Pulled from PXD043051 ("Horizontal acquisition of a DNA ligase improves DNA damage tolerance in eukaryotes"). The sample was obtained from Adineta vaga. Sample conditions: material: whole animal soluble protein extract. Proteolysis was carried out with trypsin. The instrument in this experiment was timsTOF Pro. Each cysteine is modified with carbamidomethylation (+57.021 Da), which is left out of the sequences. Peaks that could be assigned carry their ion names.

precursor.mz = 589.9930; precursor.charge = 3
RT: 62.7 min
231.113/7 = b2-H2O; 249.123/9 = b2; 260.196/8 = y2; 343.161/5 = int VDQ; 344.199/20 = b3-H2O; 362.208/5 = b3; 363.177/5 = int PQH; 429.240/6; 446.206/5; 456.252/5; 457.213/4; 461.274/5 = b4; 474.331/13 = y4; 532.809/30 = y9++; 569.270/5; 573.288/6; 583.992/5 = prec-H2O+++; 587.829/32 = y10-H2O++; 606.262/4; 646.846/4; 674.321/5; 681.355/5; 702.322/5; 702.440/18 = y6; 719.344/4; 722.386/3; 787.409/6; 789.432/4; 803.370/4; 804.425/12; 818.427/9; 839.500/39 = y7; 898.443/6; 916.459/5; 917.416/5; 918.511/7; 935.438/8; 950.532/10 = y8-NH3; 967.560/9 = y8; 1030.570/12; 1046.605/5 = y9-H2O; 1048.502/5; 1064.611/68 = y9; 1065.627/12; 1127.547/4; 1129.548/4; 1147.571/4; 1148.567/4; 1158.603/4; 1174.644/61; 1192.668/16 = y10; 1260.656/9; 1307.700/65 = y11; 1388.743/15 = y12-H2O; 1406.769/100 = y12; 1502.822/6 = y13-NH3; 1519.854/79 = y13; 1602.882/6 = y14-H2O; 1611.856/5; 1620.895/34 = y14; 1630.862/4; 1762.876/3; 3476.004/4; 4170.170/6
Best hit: FTIVDQPQHIDTILK
P(correct): 99%
Competing matches: n/a
Calculated monoisotopic mass: 1766.9567 Da | Precursor error: +0.3 ppm | Bond coverage: 11 of 14 | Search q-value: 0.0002 | Neutral mass: 1766.957 Da | Residues whose order the peaks leave open: I10-D11, T12-I13, L14-K15